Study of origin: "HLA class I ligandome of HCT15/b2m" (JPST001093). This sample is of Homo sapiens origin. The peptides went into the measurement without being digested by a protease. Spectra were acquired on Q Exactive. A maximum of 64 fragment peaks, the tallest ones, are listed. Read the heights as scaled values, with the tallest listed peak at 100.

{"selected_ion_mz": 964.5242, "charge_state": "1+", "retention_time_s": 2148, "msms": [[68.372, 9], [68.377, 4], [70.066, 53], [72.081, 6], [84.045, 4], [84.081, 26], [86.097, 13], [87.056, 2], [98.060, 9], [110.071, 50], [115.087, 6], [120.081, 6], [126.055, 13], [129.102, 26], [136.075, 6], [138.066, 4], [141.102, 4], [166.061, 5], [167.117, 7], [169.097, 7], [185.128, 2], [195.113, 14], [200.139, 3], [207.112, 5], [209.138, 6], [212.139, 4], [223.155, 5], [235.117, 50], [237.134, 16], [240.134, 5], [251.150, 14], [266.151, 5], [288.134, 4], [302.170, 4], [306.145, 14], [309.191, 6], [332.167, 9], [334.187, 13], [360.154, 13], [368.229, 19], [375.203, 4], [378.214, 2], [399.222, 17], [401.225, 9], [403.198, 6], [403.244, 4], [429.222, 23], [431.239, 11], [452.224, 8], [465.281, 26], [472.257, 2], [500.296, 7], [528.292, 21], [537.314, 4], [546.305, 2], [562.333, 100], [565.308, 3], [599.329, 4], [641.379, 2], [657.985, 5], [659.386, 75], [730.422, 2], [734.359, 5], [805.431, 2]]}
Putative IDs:
#1 AYAPPPHVI | secure
Modified residues: none; Calculated monoisotopic mass: 963.5178 Da; Precursor mass error: -0.9 ppm; Intensity explained: 69%; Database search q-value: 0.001; Precursor neutral mass: 963.517 Da
Annotated peaks: 70.066 (Imm-P), 72.081 (Imm-V), 86.097 (Imm-L/I), 110.071 (Imm-H), 136.075 (Imm-Y), 141.102 (internal-AP-CO), 167.117 (internal-PP-CO), 169.097 (internal-AP), 195.113 (internal-PP), 207.112 (a2), 209.138 (internal-HV-CO), 235.117 (internal-PH), 237.134 (internal-HV), 266.151 (internal-APP), 306.145 (b3), 334.187 (internal-PHV), 368.229 (y3), 375.203 (a4), 403.198 (b4), 429.222 (internal-PPPH), 431.239 (internal-PPHV), 465.281 (y4), 528.292 (internal-PPPHV), 562.333 (y5), 659.386 (y6), 730.422 (y7), 734.359 (b7)